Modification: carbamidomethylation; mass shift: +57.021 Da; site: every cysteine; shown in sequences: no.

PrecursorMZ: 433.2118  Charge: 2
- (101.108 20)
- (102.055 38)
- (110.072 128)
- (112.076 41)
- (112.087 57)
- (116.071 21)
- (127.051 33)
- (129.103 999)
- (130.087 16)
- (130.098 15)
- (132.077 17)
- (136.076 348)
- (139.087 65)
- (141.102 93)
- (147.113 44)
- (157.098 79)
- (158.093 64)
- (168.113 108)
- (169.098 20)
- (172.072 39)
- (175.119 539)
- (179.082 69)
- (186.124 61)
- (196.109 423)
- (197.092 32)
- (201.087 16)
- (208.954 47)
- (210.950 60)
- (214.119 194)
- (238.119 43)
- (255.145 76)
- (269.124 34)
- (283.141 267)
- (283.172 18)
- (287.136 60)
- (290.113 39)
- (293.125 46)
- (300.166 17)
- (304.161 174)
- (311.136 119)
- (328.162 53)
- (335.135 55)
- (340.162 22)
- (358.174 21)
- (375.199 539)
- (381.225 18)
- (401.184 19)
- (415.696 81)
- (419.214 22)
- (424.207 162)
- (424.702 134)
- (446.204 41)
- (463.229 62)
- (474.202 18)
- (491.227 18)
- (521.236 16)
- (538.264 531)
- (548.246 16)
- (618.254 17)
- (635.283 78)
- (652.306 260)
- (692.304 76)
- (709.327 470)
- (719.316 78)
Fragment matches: y1 +R 175.119; y2 +E 304.161; y3 +A 375.199; y4 +Y 538.264; y5 +N 652.306; y6 +G 709.327; b1 +[Formyl]-K 157.098; b2 +G 214.119; b3 +N 328.162; b4 +Y 491.227; y1-NH3 158.093; y2-NH3 287.136; y3-NH3 358.174; y4-NH3 521.236; y5-NH3 635.283; y6-NH3 692.304; b2-H2O 196.109; b2-NH3 197.092; b3-NH3 311.136; b4-NH3 474.202; a1 129.103; a2 186.124; a3 300.166; a4 463.229; p-H2O^2 424.207; p-NH3^2 424.702; int. GN 172.072; int. AE 201.087; int. GNY 335.135; K immonium 101.108; E immonium 102.055; R-NH3 immonium 112.087; Y immonium 136.076
Peptide: [Formyl]-KGNYAER
Posterior probability: 90%
Modifications: formylation on the N-terminus; Calculated monoisotopic mass: 864.4090 Da; Error: +0.1 ppm; Matched intensity: 78%; Backbone bonds with an ion: 6 of 6; Neutral mass: 864.409 Da; Stretches of unproven order: none

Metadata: Material from Homo sapiens was analysed. Experimental condition: strain: HEK293T; material: cell lysate; genotype: transient expression of GFP; treatment: GFP bait (control); medium: DMEM with 10% fetal bovine serum; extract: GFP-Trap pulldown. The protease here was trypsin. Fragmentation: HCD; instrument: Orbitrap Fusion Lumos.